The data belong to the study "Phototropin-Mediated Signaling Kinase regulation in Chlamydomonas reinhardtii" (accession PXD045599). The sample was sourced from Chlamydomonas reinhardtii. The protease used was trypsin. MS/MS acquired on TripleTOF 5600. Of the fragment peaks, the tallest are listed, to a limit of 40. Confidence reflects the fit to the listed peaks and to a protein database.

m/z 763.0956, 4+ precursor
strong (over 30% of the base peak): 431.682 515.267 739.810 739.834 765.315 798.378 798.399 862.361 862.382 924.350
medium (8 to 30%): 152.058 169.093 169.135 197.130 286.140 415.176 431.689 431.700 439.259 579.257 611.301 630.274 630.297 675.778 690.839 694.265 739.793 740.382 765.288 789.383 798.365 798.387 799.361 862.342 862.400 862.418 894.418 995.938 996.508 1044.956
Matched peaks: y4 579.257; y6 765.315; y7 862.382; y7²⁺ 431.689; b7 924.350; b11²⁺ 675.778; b12²⁺ 739.793; b15²⁺ 894.418; b18²⁺ 1044.956; y7-CH4SO 798.378; internal PVLE 439.259; internal PVLEGD 611.301
Sequence: RRGES(+79.97)EEPEAEQPVLEGDVPADEM(+15.99)QR
Reliability: fairly confident
Next best: none
Formula: C120H194N37O52PS; Calculated monoisotopic mass: 3048.3132 Da; Error: +13.1 ppm; Bonds covered: 8 of 25; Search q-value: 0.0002; From protein: Micro-fibrillar-associated protein 1 C-terminal domain-containing protein (CHLRE_05g232950v5, A0A2K3DRY1); Residues: 150-175; Measured neutral mass: 3048.353 Da; Order taken from the database: R1-E7, P8-E11, P13-L15, E16-D18, A21-D22, E23-R26